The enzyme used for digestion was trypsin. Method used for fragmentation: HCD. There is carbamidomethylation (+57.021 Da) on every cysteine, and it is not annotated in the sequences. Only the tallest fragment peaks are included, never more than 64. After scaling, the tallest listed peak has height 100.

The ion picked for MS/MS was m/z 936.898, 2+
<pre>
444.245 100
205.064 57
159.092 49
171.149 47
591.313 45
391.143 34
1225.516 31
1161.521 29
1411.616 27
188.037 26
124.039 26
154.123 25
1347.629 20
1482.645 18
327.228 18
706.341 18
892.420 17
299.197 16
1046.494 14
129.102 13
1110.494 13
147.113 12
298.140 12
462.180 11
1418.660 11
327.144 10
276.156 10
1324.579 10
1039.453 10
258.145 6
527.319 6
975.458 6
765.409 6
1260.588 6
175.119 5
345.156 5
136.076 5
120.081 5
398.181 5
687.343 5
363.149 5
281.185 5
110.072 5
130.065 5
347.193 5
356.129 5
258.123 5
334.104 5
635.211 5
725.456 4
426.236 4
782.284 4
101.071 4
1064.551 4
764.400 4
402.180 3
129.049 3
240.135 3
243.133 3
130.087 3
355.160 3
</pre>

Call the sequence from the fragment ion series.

Since the precursor at m/z 936.898 has charge 2+, its neutral mass is 1871.781 Da.

Start at 19.018 (water plus a proton) and follow the y series from the C-terminus:
y1 147.113: +128.095 = K
y2 276.156: +129.043 = E
y3 347.193: +71.037 = A
y4 444.245: +97.052 = P
y5 591.313: +147.068 = F
y6 706.341: +115.028 = D
y7 892.420: +186.079 = W
y8 1039.453: +147.033 = M(+15.99)
y9 1110.494: +71.041 = A
y10 1225.516: +115.022 = D
y11 1324.579: +99.063 = V
y12 1411.616: +87.037 = S
y13 1482.645: +71.029 = A
Mass difference, last y ion to MH+: 390.14 = unidentified residues

The b series goes from the N-terminus, and its starting value is a proton (1.007):
b2 205.064: +204.057 = tentatively G + M(+15.99), order unknown
b3 391.143: +186.079 = W
b4 462.180: +71.037 = A

Partial sequence: [gap 204.057]WASVDAM(+15.99)WDFPAEK.

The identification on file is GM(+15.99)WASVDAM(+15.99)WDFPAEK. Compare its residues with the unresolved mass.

Gap 204.057 -> GM(+15.99) (204.057)
Its calculated mass is 1871.786 Da, and the precursor gives 1871.781.

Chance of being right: 99%
Marked peaks: 147.113 y1 +K, 276.156 y2 +E, 347.193 y3 +A, 444.245 y4 +P, 591.313 y5 +F, 706.341 y6 +D, 892.420 y7 +W, 1039.453 y8 +M(+15.99), 1110.494 y9 +A, 1225.516 y10 +D, 1324.579 y11 +V, 1411.616 y12 +S, 1482.645 y13 +A, 205.064 b2 +GM(+15.99), 391.143 b3 +W, 462.180 b4 +A, 129.102 y1-H2O, 130.087 y1-NH3, 258.145 y2-H2O, 426.236 y4-H2O, 975.458 y8-CH4SO, 1046.494 y9-CH4SO, 1161.521 y10-CH4SO, 1260.588 y11-CH4SO, 1347.629 y12-CH4SO, 1418.660 y13-CH4SO, 327.144 b3-CH4SO, 398.181 b4-CH4SO, 363.149 a3, 258.123 internal-WA, 298.140 internal-PAE, 334.104 internal-DAM(+15.99), 345.156 internal-WAS, 120.081 imm F, 159.092 imm W